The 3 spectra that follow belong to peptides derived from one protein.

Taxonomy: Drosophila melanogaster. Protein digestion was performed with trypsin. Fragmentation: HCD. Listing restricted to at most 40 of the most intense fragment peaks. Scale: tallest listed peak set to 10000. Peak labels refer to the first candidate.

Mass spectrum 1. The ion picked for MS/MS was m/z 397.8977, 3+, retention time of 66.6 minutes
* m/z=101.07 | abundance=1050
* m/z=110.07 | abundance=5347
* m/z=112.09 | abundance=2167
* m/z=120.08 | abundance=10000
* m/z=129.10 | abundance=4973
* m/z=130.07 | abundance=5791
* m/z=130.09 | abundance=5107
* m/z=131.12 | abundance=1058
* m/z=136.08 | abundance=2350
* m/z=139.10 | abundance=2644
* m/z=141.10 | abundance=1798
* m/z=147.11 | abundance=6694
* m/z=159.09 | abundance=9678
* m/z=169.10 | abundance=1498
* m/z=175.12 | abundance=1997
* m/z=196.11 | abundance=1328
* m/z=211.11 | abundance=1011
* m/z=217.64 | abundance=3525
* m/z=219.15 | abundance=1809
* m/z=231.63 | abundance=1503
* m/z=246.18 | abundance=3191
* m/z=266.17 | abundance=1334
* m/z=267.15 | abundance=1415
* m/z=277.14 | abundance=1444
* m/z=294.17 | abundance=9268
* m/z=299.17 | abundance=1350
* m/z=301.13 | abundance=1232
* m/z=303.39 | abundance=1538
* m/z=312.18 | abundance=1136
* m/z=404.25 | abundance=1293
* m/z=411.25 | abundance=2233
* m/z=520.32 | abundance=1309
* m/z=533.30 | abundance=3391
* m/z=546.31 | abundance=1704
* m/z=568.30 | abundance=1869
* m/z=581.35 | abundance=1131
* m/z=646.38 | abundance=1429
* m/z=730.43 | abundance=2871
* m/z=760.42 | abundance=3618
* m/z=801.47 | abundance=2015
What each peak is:
y1: 147.11
y2: 246.18
y4: 546.31
y6: 730.43
y7: 801.47
b2: 294.17
b3^2+: 196.11
b4^2+: 231.63
b5: 533.30
b5^2+: 267.15
b6: 646.38
b7: 760.42
y1-H2O: 129.10
y1-NH3: 130.09
b2-NH3: 277.14
a2: 266.17
int PA-CO: 141.10
int PA: 169.10
int AIN: 299.17
int NW: 301.13
imm(H): 110.07
imm(R-NH3): 112.09
imm(W): 159.09
Putative peptide: RHPAAINWVK
ID confidence: 99%
Alternative assignments: nothing close

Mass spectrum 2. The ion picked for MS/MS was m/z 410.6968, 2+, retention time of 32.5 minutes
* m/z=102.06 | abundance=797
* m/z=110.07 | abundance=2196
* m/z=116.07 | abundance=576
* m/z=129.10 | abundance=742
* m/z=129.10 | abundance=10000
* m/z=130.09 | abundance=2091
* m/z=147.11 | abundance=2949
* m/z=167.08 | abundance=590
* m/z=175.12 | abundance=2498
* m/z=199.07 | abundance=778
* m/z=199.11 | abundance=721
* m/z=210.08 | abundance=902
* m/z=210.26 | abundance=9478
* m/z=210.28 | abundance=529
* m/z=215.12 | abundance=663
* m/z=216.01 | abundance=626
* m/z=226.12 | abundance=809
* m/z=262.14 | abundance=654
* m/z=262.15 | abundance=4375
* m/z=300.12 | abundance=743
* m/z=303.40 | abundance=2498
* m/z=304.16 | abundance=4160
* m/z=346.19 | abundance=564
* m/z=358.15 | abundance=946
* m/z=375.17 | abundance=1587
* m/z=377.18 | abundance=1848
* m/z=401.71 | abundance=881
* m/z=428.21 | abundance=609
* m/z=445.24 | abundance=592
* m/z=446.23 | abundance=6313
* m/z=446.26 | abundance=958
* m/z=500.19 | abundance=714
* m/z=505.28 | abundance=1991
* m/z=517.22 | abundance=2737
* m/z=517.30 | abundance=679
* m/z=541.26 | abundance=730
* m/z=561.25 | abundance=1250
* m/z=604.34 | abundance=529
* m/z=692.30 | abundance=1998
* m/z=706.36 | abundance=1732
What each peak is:
y1: 147.11
y2: 262.14
y4: 446.23
y5: 561.25
y6: 692.30
b3: 375.17
y1-H2O: 129.10
y1-NH3: 130.09
y4-H2O: 428.21
b3-NH3: 358.15
int DPS: 300.12
Putative peptide: KMDPSDK
ID confidence: 90%
Alternative assignments: nothing close

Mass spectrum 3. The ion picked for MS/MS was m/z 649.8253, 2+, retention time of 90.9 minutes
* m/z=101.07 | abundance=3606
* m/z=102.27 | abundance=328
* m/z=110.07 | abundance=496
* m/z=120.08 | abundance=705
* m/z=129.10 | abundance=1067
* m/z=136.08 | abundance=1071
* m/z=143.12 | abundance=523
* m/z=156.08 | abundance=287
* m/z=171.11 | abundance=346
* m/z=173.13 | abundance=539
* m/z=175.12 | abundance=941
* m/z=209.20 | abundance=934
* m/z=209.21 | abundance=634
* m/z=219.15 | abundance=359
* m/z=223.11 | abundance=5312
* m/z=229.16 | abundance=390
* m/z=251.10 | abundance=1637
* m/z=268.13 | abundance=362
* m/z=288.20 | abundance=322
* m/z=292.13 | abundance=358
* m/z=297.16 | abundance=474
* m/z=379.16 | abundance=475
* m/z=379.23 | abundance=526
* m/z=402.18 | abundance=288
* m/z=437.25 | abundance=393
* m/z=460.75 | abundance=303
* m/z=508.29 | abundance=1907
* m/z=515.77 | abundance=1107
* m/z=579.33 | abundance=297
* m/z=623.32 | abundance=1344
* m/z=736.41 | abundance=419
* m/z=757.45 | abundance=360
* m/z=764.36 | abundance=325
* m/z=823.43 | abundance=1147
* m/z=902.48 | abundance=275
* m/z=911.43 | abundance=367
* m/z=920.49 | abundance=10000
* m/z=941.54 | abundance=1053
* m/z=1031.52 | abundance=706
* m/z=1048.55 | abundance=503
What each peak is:
y1: 175.12
y3: 437.25
y4: 508.29
y5: 623.32
y6: 736.41
y7: 823.43
y8: 920.49
y8^2+: 460.75
y9: 1048.55
b2: 251.10
b3: 379.16
y8-H2O: 902.48
y9-NH3: 1031.52
y9-H2O^2+: 515.77
a2: 223.11
int YQ: 292.13
imm(Q): 101.07
imm(Y): 136.08
Putative peptide: SYQPSLDAYVR
ID confidence: 99%
Alternative assignments: nothing close

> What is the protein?
Cellular repressor of E1A-stimulated genes CREG (CREG, O76804).

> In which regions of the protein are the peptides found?
KMDPSDK (148-154), SYQPSLDAYVR (155-165), RHPAAINWVK (166-175).

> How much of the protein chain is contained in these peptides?
Covered: 28 of 211 residues = 13%.